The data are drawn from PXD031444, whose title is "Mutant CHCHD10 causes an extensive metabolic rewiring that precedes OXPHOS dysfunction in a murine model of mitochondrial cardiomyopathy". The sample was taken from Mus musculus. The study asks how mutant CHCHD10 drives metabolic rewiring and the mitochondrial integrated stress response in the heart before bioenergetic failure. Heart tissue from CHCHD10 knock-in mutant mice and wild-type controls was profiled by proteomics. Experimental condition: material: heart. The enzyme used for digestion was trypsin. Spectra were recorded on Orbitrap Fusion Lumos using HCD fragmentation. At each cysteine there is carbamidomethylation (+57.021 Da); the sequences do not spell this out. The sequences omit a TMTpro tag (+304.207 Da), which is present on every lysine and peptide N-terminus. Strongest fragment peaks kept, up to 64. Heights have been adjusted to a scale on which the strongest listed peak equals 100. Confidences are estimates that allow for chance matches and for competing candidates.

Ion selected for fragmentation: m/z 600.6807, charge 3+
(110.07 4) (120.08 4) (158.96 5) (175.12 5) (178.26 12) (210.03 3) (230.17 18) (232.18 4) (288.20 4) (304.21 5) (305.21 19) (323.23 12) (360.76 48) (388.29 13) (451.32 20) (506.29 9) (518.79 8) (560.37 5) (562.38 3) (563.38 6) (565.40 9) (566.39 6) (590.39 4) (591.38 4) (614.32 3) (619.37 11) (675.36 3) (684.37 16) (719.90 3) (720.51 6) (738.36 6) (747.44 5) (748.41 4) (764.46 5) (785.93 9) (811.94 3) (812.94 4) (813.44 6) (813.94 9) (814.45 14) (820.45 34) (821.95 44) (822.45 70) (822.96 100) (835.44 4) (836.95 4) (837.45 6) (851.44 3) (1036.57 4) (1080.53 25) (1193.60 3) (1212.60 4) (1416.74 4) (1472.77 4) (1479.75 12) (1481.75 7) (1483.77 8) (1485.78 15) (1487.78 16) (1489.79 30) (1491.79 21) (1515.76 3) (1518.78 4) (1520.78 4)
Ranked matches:
1. MNGMLLNDRK (tentative, 60%)
Precursor neutral mass: 1799.020 Da
Explained peaks:
* 304.21 = y2^2
* 305.21 = cleaved tag
* 451.32 = y1
* 590.39 = y2-NH3
* 738.36 = b4
* 851.44 = b5
* 1193.60 = b8